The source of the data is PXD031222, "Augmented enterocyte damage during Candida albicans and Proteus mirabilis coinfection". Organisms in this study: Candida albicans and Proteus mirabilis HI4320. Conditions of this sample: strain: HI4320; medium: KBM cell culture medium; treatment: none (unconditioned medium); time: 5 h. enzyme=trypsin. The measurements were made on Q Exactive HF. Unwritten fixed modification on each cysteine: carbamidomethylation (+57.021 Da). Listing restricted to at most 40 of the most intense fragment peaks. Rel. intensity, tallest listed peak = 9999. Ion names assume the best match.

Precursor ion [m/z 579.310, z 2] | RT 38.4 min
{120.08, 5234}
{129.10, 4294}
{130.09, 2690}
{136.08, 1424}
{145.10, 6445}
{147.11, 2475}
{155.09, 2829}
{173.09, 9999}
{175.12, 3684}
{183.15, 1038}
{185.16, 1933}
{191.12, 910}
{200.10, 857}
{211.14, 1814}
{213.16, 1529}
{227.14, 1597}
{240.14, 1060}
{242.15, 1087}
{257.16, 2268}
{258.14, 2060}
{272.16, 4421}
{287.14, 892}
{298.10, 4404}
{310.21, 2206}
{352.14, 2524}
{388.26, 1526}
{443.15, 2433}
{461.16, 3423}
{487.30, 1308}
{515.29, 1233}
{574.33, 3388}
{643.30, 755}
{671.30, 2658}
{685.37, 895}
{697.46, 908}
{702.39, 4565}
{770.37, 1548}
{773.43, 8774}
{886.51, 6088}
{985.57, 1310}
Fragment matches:
147.11: y1 +K
388.26: y3 +LQ
697.46: y6 +PLV
298.10: b2 +HC
461.16: b3 +Y
671.30: b5 +PL
770.37: b6 +V
129.10: y1-H2O
130.09: y1-NH3
257.16: y2-H2O
258.14: y2-NH3
443.15: b3-H2O
643.30: a5
310.21: int. PLV
136.08: Y immonium
Rank 1: HCYPLVLQK
Match confidence: 0.99
Calculated monoisotopic mass: 1156.6063 Da; Explained intensity: 32%; Backbone bonds with an ion: 5 of 8; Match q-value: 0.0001
Looks chimeric with: TAVLAQSAQLR (2+), giving b2 173.09, y1 175.12, b3 272.16, y4 487.30, y5 574.33, y6 702.39, y7 773.43, y8 886.51